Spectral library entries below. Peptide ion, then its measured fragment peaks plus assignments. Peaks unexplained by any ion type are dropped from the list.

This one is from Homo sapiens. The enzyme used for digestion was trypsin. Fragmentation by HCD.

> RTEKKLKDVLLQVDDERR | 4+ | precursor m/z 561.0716
<peaks>
1. 101.071 <12> (immonium Q)
2. 102.055 <19> (immonium E)
3. 166.113 <38> (y2++)
4. 175.118 <29> (y1)
5. 230.634 <54> (y3++)
6. 242.149 <6> (internal LQ)
7. 288.147 <28> (y4++)
8. 313.190 <6> (b5-H2O++)
9. 322.196 <31> (b5++)
10. 331.219 <13> (y2)
11. 369.733 <15> (b6-H2O++)
12. 378.737 <23> (b6++)
13. 387.198 <16> (b3)
14. 442.785 <47> (b7++)
15. 491.294 <6> (b8-H2O++)
16. 495.939 <17> (y12+++)
17. 500.299 <12> (b8++)
18. 515.292 <23> (b4)
19. 515.764 <20> (y8++)
20. 549.833 <22> (b9++)
21. 556.815 <33> (parent-NH3++++)
22. 557.061 <18> (parent-NH3++++ 13C)
23. 572.301 <30> (y9++)
24. 606.378 <15> (b10++)
25. 619.030 <13> (y15+++)
26. 621.841 <57> (y10++)
27. 643.387 <34> (b5)
28. 662.918 <6> (b11++)
29. 679.353 <100> (y11++)
30. 728.474 <6> (a6)
31. 743.401 <52> (y12++)
32. 756.470 <16> (b6)
33. 799.944 <29> (y13++)
</peaks>
Probability correct: 99%